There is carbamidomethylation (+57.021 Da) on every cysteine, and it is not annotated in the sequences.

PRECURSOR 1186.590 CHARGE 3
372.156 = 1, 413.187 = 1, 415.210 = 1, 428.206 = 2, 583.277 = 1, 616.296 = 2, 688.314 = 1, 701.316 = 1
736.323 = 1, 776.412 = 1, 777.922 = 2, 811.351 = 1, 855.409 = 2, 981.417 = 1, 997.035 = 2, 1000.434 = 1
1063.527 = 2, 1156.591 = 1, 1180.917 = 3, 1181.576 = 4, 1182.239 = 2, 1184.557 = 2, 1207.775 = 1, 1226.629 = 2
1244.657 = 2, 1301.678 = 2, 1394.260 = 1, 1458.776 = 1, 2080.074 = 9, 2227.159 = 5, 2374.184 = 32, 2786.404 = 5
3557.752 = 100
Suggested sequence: LAADADSQGKNIFFSPASVSAALAALSVGAQGETHR
Reliability: possible
Measured neutral mass: 3556.748 Da
Ion assignments: y8++ at 428.206 | y16++ at 776.412 | b9-H2O at 811.351 | y8 at 855.409 | y21++ at 997.035 | parent-NH3+++ at 1180.917 | y22 at 2080.074 | y23 at 2227.159 | y24 at 2374.184 | y28 at 2786.404

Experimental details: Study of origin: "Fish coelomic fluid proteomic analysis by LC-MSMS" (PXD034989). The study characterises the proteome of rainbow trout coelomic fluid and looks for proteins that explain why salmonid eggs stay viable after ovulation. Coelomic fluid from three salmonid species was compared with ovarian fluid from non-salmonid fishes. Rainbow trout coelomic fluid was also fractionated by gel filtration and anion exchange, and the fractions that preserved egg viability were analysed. The digest was prepared with trypsin. MS/MS acquired on timsTOF Pro.